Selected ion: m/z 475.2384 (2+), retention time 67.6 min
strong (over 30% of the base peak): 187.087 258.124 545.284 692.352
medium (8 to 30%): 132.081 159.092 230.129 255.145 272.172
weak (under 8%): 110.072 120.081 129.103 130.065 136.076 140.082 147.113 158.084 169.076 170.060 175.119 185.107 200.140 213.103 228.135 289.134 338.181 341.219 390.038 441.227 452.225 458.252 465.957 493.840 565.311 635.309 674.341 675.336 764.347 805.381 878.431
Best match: AWFSWPR [99%]
Modifications: none
Formula: C48H60N12O9
Calculated monoisotopic mass: 948.4606 Da
From protein: Epithelial sodium channel subunit delta (SCNN1D, P51172)
Species: Homo sapiens
Measured neutral mass: 948.462 Da
Peak annotations: immonium F 120.081; immonium W 159.092; y1 175.119; a2 230.129; y2-NH3 255.145; b2 258.124; y2 272.172; y3-NH3 441.227; y3 458.252; y4 545.284; y5-H2O 674.341; y5 692.352; y6 878.431

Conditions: The analysed material came from Homo sapiens. The digestion used trypsin. Dissociation method: HCD.